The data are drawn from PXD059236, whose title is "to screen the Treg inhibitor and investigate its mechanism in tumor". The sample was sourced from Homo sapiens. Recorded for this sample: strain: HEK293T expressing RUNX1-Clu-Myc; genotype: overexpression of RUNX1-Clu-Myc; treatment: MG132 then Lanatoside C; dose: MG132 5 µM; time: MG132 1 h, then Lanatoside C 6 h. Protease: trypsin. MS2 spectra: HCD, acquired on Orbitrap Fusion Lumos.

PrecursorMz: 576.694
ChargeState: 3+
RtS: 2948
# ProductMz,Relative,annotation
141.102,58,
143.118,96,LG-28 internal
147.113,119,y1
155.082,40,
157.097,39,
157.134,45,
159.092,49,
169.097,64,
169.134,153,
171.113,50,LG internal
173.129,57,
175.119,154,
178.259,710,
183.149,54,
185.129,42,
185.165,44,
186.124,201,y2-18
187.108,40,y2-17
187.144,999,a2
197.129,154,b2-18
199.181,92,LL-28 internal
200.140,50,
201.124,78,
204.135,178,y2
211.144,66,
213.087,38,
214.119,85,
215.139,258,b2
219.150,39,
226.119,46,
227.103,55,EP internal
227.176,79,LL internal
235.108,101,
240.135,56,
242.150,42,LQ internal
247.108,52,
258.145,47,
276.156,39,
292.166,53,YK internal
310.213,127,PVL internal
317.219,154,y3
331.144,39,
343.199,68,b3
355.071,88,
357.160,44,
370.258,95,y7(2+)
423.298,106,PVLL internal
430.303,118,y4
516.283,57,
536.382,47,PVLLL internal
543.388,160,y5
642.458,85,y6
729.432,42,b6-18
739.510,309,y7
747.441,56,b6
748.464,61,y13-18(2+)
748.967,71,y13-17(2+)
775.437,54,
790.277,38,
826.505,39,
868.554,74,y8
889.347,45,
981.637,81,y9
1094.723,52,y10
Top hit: TLQYKLLEPVLLLGK
Estimated probability: 0.99
Formula: C83H142N18O21; Monoisotopic mass: 1727.0597 Da; Intensity explained: 61%; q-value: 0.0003